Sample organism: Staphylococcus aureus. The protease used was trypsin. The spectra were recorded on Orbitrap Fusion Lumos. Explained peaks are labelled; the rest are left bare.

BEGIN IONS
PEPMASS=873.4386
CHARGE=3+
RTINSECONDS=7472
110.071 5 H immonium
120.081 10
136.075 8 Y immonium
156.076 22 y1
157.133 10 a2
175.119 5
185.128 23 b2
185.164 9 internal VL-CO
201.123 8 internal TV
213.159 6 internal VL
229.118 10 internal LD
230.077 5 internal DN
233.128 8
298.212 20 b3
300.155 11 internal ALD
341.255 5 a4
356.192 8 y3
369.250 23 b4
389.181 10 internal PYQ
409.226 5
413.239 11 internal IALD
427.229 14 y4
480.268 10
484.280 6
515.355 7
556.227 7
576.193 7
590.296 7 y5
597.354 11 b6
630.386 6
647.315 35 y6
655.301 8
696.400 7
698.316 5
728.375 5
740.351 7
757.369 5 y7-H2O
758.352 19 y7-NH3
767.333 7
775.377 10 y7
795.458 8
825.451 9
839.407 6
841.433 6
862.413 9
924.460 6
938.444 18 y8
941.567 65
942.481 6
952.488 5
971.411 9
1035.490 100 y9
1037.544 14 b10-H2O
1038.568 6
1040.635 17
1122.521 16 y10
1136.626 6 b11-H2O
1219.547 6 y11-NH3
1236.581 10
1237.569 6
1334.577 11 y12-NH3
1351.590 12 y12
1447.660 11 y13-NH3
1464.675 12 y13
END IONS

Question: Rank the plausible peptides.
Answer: LAIALDLDETVLDNSPYQGYASIH
Match probability: 99%

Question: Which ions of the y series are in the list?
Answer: y1, y3, y4, y5, y6, y7, y8, y9, y10, y12 and y13.